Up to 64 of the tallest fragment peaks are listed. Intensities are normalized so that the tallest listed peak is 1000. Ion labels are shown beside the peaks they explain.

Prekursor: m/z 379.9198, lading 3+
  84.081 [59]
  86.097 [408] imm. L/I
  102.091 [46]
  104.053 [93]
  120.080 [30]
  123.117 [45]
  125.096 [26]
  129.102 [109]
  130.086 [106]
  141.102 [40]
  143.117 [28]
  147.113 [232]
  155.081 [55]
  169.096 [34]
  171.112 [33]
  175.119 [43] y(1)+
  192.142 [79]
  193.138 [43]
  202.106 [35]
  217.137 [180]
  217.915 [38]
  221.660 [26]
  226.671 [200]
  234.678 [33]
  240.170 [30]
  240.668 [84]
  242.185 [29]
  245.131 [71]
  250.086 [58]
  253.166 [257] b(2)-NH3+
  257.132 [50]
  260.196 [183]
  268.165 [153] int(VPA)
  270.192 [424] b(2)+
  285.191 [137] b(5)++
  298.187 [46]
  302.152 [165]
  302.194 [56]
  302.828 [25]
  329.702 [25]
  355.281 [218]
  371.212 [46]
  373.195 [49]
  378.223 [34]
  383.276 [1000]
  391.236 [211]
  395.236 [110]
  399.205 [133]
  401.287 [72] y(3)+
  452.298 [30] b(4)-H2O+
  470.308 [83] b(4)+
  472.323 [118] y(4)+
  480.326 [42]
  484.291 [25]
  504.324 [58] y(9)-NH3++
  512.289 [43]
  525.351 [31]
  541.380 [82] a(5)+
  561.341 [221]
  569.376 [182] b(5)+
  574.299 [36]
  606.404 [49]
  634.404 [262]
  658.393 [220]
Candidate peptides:
1. IRVTVPALLR (confident)
Modifications: none
Chemical formula: C52H96N16O12
Error: -1.6 ppm
Share of listed intensity explained: 29%
Bonds covered: 6 of 9
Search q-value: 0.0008
From protein: N-acyl-aromatic-L-amino acid amidohydrolase (carboxylate-forming) (Acy3, Q91XE4)
Precursor neutral mass: 1136.738 Da
Another precursor seems to contribute: IRLPPGIMIK/3 at m/z 379.91, with y(1)+ 147.113, y(2)+ 260.196, b(3)+ 383.276, y(3)+ 391.236, b(4)+ 480.326, y(5)+ 561.341, b(6)+ 634.404, y(6)+ 658.393

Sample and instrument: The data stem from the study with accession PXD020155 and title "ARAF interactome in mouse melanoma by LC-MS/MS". Species of origin: Mus musculus. Conditions of this sample: strain: NRAS-mutated mouse melanoma cells; material: cultured melanoma cells; medium: HAM F-12 with 10% fetal bovine serum; extract: anti-ARAF immunoprecipitation, on-bead tryptic digest. Digest: trypsin. Which instrument and fragmentation? Q Exactive HF-X and HCD.